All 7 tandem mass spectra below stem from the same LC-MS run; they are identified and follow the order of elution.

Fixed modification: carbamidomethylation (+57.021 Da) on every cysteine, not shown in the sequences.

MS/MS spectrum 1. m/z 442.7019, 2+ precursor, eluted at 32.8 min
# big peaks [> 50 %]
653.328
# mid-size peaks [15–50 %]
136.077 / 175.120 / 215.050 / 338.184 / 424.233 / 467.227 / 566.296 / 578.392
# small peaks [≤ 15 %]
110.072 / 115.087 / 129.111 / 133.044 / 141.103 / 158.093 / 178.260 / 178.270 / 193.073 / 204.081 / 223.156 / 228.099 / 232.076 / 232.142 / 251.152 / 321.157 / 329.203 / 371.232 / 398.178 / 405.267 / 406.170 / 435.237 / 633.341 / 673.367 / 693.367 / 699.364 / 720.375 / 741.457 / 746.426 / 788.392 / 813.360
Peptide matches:
#1 ACSVEYR (confidence 99%)
Precursor error: +3.9 ppm | Neutral mass: 883.389 Da | Order not fixed by the main ion series: none
Explained peaks:
- 133.044: Imm-C(cam)
- 136.077: Imm-Y
- 158.093: y1-NH3
- 175.120: y1
- 204.081: a2
- 232.076: b2
- 321.157: y2-NH3
- 338.184: y2
- 398.178: y6-H2O++
- 467.227: y3
- 566.296: y4
- 653.328: y5
- 813.360: y6

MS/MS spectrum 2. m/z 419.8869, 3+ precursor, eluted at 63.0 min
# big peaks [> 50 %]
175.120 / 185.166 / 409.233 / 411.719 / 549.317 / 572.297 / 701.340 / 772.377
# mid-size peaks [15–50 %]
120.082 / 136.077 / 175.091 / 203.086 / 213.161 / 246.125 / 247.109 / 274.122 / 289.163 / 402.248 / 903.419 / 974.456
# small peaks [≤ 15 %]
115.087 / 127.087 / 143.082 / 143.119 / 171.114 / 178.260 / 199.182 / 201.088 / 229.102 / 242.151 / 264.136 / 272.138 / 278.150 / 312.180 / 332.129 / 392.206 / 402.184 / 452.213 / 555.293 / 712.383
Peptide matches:
#1 IVAAMAEYPHR (confidence 99%)
Precursor error: +4.2 ppm | Neutral mass: 1256.639 Da | Order not fixed by the main ion series: I1-V2
Explained peaks:
- 115.087: int(AA-CO)
- 136.077: Imm-Y
- 143.082: int(AA)
- 143.119: int(VA-CO)
- 171.114: int(VA)
- 175.091: int(AM-CO)
- 175.120: y1
- 185.166: a2
- 201.088: int(AE)
- 203.086: int(AM)
- 213.161: b2
- 242.151: int(VAA)
- 274.122: int(AAM)
- 312.180: y2
- 332.129: int(MAE)
- 392.206: y3-NH3
- 409.233: y3
- 452.213: y7++
- 572.297: y4
- 701.340: y5
- 772.377: y6
- 903.419: y7
- 974.456: y8

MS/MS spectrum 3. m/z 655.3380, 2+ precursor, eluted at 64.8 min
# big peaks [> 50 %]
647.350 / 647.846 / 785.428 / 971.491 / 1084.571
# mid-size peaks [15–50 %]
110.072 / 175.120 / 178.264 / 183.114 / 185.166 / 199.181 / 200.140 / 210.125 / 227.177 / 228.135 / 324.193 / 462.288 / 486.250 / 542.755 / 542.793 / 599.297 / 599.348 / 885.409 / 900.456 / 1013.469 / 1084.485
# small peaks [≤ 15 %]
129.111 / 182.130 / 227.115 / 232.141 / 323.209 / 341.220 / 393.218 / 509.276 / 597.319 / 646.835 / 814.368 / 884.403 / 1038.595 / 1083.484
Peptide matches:
#1 ILAQAWREDHA (confidence 90%)
Precursor error: +3.0 ppm | Neutral mass: 1308.661 Da | Order not fixed by the main ion series: A3-Q4, A5-D9, H10-A11
Explained peaks:
- 110.072: Imm-H
- 199.181: a2
- 227.115: y2
- 227.177: b2
- 646.835: prec-NH3++
- 884.403: y7
- 1083.484: y9

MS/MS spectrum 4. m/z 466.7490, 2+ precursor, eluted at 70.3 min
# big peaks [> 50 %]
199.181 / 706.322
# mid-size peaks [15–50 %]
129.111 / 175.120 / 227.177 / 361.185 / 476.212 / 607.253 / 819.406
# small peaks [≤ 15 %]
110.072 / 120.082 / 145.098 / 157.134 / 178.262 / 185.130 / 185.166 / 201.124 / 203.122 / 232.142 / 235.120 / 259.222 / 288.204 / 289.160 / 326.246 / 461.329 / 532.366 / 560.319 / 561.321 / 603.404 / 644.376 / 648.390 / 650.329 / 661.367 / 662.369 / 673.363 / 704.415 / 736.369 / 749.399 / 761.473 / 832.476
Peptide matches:
#1 ILVMDEGR (confidence 99%)
Precursor error: +4.0 ppm | Neutral mass: 931.483 Da | Order not fixed by the main ion series: none
Explained peaks:
- 175.120: y1
- 199.181: a2
- 227.177: b2
- 232.142: y2
- 326.246: b3
- 361.185: y3
- 476.212: y4
- 607.253: y5
- 706.322: y6
- 819.406: y7

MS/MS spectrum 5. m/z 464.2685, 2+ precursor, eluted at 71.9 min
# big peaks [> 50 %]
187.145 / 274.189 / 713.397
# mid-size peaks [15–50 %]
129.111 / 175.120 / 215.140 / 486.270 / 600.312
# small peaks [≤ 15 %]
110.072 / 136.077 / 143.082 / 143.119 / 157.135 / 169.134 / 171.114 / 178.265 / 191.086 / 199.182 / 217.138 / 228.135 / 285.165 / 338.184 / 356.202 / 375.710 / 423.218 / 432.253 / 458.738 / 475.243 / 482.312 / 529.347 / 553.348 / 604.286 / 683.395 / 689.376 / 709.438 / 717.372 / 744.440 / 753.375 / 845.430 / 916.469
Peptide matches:
#1 TLLNPDVR (confidence 99%)
Precursor error: +4.2 ppm | Neutral mass: 926.522 Da | Order not fixed by the main ion series: T1-L2, P5-D6
Explained peaks:
- 175.120: y1
- 187.145: a2
- 215.140: b2
- 228.135: int(LN)
- 274.189: y2
- 486.270: y4
- 600.312: y5
- 713.397: y6

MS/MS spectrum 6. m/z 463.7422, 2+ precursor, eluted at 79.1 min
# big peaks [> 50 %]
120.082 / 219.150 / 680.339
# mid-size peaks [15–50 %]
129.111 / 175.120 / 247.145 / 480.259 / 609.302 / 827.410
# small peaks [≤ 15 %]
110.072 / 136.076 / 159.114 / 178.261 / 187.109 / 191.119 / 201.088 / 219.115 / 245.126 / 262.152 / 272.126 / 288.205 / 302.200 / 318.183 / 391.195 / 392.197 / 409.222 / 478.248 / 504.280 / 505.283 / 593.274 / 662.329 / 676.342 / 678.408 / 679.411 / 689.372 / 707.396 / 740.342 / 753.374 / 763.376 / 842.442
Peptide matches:
#1 VFAEAFSR (confidence 99%)
Precursor error: +4.4 ppm | Neutral mass: 925.470 Da | Order not fixed by the main ion series: none
Explained peaks:
- 120.082: Imm-F
- 175.120: y1
- 191.119: int(FA-CO)
- 201.088: int(AE)
- 219.115: int(FA)
- 219.150: a2
- 245.126: y2-NH3
- 247.145: b2
- 262.152: y2
- 272.126: int(AEA)
- 318.183: b3
- 392.197: y3-NH3
- 409.222: y3
- 480.259: y4
- 609.302: y5
- 662.329: y6-H2O
- 680.339: y6
- 827.410: y7

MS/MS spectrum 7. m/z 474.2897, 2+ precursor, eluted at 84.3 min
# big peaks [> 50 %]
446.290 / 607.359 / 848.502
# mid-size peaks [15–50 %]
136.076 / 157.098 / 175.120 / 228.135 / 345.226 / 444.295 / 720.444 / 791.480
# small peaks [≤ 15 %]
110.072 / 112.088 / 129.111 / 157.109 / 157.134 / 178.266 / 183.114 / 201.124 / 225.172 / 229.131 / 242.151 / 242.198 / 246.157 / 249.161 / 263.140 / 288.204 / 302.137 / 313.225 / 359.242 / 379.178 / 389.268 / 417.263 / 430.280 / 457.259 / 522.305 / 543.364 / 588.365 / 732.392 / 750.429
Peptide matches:
#1 VGALYVVAR (confidence 99%)
Precursor error: +5.1 ppm | Neutral mass: 946.565 Da | Order not fixed by the main ion series: none
Explained peaks:
- 112.088: Imm-R-NH3
- 136.076: Imm-Y
- 157.098: b2
- 157.109: y1-H2O
- 175.120: y1
- 228.135: b3
- 229.131: y2-NH3
- 242.151: int(GAL)
- 246.157: y2
- 263.140: int(YV)
- 345.226: y3
- 444.295: y4
- 607.359: y5
- 720.444: y6
- 791.480: y7
- 848.502: y8

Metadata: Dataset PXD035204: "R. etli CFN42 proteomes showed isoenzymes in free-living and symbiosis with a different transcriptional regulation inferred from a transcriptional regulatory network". The sample originates from Rhizobium etli CFN 42. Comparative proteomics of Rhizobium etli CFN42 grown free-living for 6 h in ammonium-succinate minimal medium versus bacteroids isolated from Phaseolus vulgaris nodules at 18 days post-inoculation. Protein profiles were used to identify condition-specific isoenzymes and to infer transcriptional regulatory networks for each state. The sample: strain: CFN42; material: bacteroids from root nodules; setting: symbiosis with Phaseolus vulgaris; time: 18 days post-inoculation. The sample was digested using trypsin. The instrument was LTQ, and the fragmentation method was HCD.